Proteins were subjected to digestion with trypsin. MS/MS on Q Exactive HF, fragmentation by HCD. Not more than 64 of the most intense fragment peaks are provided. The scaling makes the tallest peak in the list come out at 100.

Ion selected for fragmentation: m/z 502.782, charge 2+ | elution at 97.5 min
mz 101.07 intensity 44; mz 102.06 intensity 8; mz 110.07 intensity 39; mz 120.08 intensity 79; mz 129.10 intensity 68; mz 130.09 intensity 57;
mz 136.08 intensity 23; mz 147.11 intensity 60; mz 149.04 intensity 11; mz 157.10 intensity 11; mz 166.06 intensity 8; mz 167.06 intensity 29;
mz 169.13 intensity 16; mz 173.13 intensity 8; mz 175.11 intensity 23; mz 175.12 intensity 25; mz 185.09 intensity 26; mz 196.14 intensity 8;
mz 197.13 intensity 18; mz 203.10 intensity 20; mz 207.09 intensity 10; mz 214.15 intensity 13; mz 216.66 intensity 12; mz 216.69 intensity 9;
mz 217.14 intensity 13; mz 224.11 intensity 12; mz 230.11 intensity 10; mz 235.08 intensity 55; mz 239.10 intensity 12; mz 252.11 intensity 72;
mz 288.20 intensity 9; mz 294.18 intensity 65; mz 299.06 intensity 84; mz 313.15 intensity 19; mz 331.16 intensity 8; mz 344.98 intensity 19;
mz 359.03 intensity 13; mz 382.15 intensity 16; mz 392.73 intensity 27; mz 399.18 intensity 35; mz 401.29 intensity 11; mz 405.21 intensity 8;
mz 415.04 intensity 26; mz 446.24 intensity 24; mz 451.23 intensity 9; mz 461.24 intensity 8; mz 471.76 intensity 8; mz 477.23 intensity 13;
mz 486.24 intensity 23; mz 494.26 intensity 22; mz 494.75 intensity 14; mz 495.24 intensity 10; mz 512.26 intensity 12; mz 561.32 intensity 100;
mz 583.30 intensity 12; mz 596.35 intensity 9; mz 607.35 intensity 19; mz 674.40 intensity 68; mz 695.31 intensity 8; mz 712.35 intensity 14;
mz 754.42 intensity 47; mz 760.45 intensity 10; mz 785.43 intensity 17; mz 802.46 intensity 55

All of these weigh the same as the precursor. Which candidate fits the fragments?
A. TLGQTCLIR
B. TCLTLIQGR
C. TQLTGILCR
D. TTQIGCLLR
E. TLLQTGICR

(D)
Per candidate, the matched b and y ions number 3 for A, 1 for B, 3 for C, 8 for D and 1 for E.

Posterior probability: 99%
Annotated peaks: 101.07 imm(Q); 175.11 a2; 175.12 y1; 185.09 b2-H2O; 203.10 b2; 288.20 y2; 313.15 b3-H2O; 331.16 b3; 401.29 y3; 561.32 y5; 674.40 y6; 785.43 y7-NH3; 802.46 y7